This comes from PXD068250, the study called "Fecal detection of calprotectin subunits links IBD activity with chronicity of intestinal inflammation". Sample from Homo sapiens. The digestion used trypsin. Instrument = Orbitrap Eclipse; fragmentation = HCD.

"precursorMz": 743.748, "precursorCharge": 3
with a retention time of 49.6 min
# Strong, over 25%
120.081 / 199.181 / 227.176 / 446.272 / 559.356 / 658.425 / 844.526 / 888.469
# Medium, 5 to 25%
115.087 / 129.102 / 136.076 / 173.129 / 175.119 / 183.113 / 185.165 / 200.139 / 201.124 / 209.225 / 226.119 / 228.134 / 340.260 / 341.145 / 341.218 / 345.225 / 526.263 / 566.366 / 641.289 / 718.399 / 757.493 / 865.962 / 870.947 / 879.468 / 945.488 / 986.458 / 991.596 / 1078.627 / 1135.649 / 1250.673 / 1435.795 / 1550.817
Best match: ILLNPQDK[+57.0215]DGSFSVVITGLR
Posterior probability: 85%
Lower-ranked matches: none close
Modified residues: carbamidomethylation on K8
Molecular formula: C99H165N27O31
Calculated monoisotopic mass: 2228.2165 Da
Matched intensity: 87%
Cleavages seen: 16 of 19
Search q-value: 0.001
Protein match: Polymeric immunoglobulin receptor (PIGR, P01833)
Residues: 297-316
Observed mass: 2228.222 Da
Residues whose order the peaks leave open: P5-Q6, G18-L19
Identified fragments: 120.08 -> immonium F; 175.12 -> y1+; 199.18 -> a2+; 200.14 -> internal LN-CO; 226.12 -> internal PQ; 227.18 -> b2+; 228.13 -> internal LN; 340.26 -> b3+; 341.15 -> internal PQD; 341.22 -> internal LLN; 345.23 -> y3+; 446.27 -> y4+; 526.26 -> internal PQDK[+57.0215]; 559.36 -> y5+; 641.29 -> internal PQDK[+57.0215]D; 658.43 -> y6+; 718.40 -> y13++; 757.49 -> y7+; 844.53 -> y8+; 879.47 -> y16-H2O++; 888.47 -> y16++; 945.49 -> y17++; 991.60 -> y9+; 1078.63 -> y10+; 1135.65 -> y11+; 1250.67 -> y12+; 1435.80 -> y13+; 1550.82 -> y14+